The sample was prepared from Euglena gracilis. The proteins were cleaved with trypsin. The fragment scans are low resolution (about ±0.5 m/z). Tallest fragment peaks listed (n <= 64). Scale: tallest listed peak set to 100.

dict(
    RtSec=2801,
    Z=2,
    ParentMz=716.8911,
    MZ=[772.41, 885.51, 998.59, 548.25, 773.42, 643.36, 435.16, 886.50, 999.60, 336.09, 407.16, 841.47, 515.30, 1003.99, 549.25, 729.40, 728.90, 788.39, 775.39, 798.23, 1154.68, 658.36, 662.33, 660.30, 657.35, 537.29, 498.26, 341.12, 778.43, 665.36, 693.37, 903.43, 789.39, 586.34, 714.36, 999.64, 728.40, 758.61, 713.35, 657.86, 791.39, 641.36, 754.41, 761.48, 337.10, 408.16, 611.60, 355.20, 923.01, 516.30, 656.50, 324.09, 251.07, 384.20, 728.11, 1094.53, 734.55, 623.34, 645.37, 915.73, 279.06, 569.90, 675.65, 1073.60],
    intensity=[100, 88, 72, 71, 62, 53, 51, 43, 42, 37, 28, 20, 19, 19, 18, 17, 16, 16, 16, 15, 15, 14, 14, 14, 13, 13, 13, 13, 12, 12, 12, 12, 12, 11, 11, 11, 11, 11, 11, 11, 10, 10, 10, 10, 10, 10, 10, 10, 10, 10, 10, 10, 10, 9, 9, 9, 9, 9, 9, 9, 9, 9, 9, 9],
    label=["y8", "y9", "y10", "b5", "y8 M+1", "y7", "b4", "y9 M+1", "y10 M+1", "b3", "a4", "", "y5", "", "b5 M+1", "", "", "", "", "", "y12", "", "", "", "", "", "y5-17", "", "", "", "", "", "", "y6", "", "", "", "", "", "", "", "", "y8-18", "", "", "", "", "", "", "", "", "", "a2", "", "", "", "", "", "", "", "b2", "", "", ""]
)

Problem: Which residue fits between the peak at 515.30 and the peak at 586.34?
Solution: The gap comes to 71.04. The residue that fits is alanine (A), residue mass 71.04.

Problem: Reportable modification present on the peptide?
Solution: Negative.

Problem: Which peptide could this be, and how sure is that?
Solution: DYGVLIEGAGVALR
Reliability: confident, 99%